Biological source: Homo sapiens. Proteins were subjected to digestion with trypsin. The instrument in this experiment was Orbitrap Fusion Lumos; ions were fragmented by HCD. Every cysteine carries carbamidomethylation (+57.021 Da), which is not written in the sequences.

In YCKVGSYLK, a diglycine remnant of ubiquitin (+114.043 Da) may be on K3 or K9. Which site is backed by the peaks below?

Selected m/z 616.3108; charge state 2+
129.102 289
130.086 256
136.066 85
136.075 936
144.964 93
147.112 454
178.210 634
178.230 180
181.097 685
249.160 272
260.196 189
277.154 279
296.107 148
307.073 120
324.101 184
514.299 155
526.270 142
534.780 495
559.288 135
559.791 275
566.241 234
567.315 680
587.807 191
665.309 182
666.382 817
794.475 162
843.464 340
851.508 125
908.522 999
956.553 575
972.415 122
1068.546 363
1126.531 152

The site of modification is K3; the peptide is YCK[GG]VGSYLK. Fits K3, not K9: y1+ at 147.112, y5+ at 567.315 and y6+ at 666.382.

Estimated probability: 0.99
Annotated peaks: 908.522 y7+ | 136.075 Imm-Y | 666.382 y6+ | 567.315 y5+ | 534.780 y8++ | 147.112 y1+ | 1068.546 y8+ | 129.102 y1-H2O+ | 277.154 internal-YL | 249.160 internal-YL-CO | 130.086 y1-NH3+ | 566.241 b3+ | 260.196 y2+ | 324.101 b2+ | 665.309 b4+ | 296.107 a2+ | 526.270 y8-NH3++ | 972.415 b7+